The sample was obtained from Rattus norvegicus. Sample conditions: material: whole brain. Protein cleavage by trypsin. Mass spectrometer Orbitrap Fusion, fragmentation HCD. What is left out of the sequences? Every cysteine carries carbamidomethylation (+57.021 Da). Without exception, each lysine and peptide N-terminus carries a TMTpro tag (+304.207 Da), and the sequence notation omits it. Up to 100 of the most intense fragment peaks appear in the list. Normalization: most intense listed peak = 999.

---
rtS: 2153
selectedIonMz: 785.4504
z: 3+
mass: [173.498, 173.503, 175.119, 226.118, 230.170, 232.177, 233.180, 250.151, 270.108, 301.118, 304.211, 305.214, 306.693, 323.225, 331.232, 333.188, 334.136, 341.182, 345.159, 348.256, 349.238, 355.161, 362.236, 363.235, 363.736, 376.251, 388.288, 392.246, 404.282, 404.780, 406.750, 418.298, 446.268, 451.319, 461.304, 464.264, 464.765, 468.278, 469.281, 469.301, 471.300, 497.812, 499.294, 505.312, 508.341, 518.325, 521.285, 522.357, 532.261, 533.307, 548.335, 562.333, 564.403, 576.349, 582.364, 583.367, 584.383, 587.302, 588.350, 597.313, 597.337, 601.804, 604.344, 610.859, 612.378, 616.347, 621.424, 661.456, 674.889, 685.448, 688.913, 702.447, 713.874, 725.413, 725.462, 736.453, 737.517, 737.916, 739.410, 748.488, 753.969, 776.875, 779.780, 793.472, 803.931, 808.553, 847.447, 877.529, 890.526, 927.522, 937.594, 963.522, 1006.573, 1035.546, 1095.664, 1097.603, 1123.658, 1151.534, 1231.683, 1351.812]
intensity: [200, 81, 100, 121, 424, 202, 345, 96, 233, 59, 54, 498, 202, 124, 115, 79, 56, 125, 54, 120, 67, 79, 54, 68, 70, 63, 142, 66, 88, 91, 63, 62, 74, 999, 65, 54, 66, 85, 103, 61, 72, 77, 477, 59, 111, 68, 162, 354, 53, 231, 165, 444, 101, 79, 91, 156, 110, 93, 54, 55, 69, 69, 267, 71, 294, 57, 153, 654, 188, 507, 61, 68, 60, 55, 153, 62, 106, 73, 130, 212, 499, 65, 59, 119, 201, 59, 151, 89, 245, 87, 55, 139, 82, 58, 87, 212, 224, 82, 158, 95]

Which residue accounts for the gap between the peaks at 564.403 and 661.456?
The gap equals 97.053 and corresponds to proline (P), which has a residue mass of 97.053.

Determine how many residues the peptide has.
Number of residues: 13.

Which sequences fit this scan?
KAEGEPQEESPLK (prob. 0.99)

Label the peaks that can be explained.
305.214 tag ion; 331.232 y3^2; 355.161 EPQ internal; 404.780 b2^2; 451.319 y1; 469.301 b3^2; 497.812 b4^2; 562.333 b5^2; 564.403 y2; 610.859 b6^2; 616.347 y8^2; 661.456 y3; 674.889 b7^2; 737.517 b1; 739.410 b8^2; 748.488 y4; 779.780 p-17^3; 803.931 b9^2; 808.553 b2; 847.447 b10^2; 877.529 y5; 937.594 b3; 1006.573 y6; 1095.664 a5; 1123.658 b5; 1231.683 y8
Probably co-isolated: GHIISDGGCTCPGDVAK, 3+, precursor 784.74. Ions: 499.294 b2; 522.357 y2; 612.378 b3; 621.424 y3; 725.462 b4; 736.453 y4; 793.472 y5; 890.526 y6; 927.522 b6